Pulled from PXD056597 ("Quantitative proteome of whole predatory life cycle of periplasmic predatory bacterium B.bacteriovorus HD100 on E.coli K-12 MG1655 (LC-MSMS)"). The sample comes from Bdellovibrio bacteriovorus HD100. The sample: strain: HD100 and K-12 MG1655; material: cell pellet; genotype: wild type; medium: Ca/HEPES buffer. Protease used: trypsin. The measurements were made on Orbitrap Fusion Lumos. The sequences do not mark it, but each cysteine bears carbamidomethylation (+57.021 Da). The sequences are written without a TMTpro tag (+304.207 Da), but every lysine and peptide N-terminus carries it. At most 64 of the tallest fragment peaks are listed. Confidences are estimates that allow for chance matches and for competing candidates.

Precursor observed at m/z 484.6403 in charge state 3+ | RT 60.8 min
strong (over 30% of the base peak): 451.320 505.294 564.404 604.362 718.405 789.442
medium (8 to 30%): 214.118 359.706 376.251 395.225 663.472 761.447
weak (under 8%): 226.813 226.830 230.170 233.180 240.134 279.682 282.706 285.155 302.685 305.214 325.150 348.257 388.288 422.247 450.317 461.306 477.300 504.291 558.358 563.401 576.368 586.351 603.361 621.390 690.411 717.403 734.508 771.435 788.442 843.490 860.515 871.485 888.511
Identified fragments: 451.320 = y1, 564.404 = y2, 282.706 = y2 2+, 663.472 = y3, 734.508 = y4, 376.251 = b1, 505.294 = b2, 604.362 = b3, 718.405 = b4, 789.442 = b5, 888.511 = b6, 586.351 = b3-H2O, 771.435 = b5-H2O, 871.485 = b6-NH3, 348.257 = a1, 477.300 = a2, 576.368 = a3, 690.411 = a4, 761.447 = a5, 860.515 = a6, 214.118 = internal-VN, 285.155 = internal-VNA, 305.214 = intact tag
Sequence: AEVNAVLK
Match confidence: 99%
Calculated mass: 1450.9005 Da
Error: -1.0 ppm
Bond coverage: 7 of 7
Protein: Chemotaxis protein (B9G79_06760, A0A1Z3N797)
Species: Bdellovibrio bacteriovorus
Observed mass: 1450.899 Da